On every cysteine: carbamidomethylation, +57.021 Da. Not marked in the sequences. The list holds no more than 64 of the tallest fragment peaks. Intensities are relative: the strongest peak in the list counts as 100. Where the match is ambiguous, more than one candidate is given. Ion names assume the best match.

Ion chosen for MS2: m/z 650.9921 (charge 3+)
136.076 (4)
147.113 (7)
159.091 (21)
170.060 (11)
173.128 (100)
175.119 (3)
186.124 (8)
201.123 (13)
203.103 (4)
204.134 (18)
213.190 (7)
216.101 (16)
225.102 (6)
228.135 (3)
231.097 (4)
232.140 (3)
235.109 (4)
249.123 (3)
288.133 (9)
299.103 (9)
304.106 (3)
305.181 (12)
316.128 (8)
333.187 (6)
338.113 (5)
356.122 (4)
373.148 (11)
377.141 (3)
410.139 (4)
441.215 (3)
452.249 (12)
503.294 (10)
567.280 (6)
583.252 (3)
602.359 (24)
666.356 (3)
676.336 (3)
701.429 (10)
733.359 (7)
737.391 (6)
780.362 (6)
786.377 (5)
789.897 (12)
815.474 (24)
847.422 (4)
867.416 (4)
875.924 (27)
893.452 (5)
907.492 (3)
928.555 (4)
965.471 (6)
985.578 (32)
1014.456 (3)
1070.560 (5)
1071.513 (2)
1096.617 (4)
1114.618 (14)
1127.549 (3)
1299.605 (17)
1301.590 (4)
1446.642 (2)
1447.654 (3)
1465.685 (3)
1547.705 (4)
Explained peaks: 147.11 y(1)+, 173.13 a(2)+, 186.12 y(2)-H2O+, 201.12 b(2)+, 204.13 y(2)+, 305.18 y(3)+, 452.25 y(4)+, 567.28 y(5)+, 676.34 y(12)++, 733.36 y(13)++, 789.90 y(14)++, 847.42 y(15)++, 867.42 y(16)-NH3++, 875.92 y(16)++, 965.47 y(9)+, 1465.69 y(13)+
Peptide call: TVGDINTERPGMLDFTGK
Chance of being right: 99%
Molecular formula: C83H135N23O29S; Precursor mass error: +1.4 ppm; Matched intensity: 41%; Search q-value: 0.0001; Protein: Acyl-CoA-binding protein (DBI, P07108); Position in protein: 36-53; Protein's organism: Homo sapiens; Measured neutral mass: 1949.954 Da; Order not fixed by the main ion series: T1-V2, T7-R9, P10-L13

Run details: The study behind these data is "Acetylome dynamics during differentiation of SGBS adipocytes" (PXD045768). The sample under study is from Homo sapiens. Sample conditions: strain: SGBS; material: differentiating adipocytes (cells); treatment: adipogenic differentiation; extract: acetyl-lysine immunoaffinity enriched peptides. The digesting enzyme was trypsin. Data acquired on Q Exactive HF.